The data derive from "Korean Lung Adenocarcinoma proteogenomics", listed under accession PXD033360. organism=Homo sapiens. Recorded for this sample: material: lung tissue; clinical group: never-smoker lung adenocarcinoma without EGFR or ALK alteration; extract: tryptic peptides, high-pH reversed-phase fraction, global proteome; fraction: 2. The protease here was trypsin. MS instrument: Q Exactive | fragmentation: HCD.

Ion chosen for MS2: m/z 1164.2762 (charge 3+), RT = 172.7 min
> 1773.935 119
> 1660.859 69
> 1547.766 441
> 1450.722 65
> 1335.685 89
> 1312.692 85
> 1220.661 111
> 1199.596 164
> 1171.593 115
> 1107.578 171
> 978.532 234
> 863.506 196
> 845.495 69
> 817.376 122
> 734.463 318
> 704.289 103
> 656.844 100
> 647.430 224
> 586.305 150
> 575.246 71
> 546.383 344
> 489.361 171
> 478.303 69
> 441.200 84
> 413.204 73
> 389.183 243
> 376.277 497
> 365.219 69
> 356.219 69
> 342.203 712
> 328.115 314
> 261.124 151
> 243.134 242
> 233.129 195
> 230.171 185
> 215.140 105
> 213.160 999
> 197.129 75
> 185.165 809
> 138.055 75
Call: VLELPYQGEELSM(+15.99)VILLPDDIEDESTGLK(+229.16)
Certainty: 75%
Other possibilities: VLELP(+15.99)YQGEELSMVILLPDDIEDESTGLK(+229.16), probability 15%
Protein: Leukocyte elastase inhibitor (SERPINB1, P30740)
Location: 216-244
Organism: Homo sapiens
Peak annotations for the leading candidate:
mz,ion
185.165,a2
213.160,b2
215.140,int. LE-CO
230.171,cleaved tag
233.129,int. PY-CO
243.134,int. LE
261.124,int. PY
328.115,int. PDD
342.203,b3
356.219,int. LEL
376.277,y1
389.183,int. PYQ
441.200,int. LPDD
489.361,y2
546.383,y3
575.246,int. PYQGE
647.430,y4
704.289,int. PYQGEE
734.463,y5
845.495,y6-H2O
863.506,y6
978.532,y7
1107.578,y8
1220.661,y9
1335.685,y10
1450.722,y11
1547.766,y12
1660.859,y13
1773.935,y14